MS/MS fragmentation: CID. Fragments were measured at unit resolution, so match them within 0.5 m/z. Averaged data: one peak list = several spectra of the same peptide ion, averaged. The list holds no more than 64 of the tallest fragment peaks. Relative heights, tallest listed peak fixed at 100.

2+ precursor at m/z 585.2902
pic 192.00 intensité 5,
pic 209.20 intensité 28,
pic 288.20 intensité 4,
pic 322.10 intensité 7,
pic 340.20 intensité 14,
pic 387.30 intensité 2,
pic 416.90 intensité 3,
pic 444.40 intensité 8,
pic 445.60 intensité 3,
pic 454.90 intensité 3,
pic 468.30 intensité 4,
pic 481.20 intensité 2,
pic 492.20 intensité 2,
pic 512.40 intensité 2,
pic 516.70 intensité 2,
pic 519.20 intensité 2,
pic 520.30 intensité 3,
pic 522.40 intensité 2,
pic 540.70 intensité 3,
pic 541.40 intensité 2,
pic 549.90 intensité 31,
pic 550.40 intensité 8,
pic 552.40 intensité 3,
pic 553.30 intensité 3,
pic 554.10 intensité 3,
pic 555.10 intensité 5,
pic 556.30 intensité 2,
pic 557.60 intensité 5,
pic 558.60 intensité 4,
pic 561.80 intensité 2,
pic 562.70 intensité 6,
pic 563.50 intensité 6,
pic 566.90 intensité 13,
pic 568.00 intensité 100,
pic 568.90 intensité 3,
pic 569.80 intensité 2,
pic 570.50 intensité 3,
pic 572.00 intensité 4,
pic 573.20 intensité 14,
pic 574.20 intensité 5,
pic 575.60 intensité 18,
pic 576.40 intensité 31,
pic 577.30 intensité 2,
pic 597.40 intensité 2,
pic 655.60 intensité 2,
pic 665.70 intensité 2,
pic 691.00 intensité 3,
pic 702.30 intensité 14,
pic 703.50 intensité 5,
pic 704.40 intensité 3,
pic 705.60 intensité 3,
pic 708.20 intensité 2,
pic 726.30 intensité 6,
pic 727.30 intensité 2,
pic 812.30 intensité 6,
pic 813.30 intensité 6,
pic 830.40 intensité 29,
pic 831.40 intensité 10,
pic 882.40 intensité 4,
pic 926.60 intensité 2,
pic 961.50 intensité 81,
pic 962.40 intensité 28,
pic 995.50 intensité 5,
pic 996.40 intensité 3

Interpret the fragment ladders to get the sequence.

Given a precursor m/z of 585.2902 and a charge of 2+, the neutral mass equals 1168.566 Da.

y-ion ladder, read starting at the C-terminus, from H2O plus a proton (19.018):
y2 288.20: +269.18 = possibly L/I + R (order not shown)
y3 387.30: +99.10 = V
y4 444.40: +57.10 = G
y5 573.20: +128.80 = E
y6 702.30: +129.10 = E
y7 830.40: +128.10 = K/Q
y8 961.50: +131.10 = M
MH+ exceeds the last y ion by 208.07, corresponding to possibly A + H (order not shown)

b ladder, read from the N-terminal end, beginning with a proton (1.007):
b2 209.20: +208.19 = possibly A + H (order not shown)
b3 340.20: +131.00 = M
b4 468.30: +128.10 = K/Q
b5 597.40: +129.10 = E
b6 726.30: +128.90 = E
b? 882.40: +156.10 = possibly R, or G + V (order not shown)
b? 995.50: +113.10 = L/I
(MH+ - H2O) less the final b ion: 156.06 = R

From these steps alone: <gap 208.19>M(K/Q)EEGVLR. Mass does not tell L from I, so L stands for either.

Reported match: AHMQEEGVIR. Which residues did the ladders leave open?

208.19 = AH (calculated 208.096)
Peptide mass: 1168.566 Da (calculated).

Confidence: 0.99
Annotated peaks: b2 at 209.20, y2 at 288.20, b3-18 at 322.10, b3 at 340.20, y3 at 387.30, y4 at 444.40, b4 at 468.30, y9^2 at 549.90, y5 at 573.20, y5 M+1 at 574.20, precursor-18^2 at 576.40, b5 at 597.40, y6 at 702.30, b6 at 726.30, b6 M+1 at 727.30, y7 at 830.40, y7 M+1 at 831.40, b8 at 882.40, y8 at 961.50, y8 M+1 at 962.40, b9 at 995.50, b9 M+1 at 996.40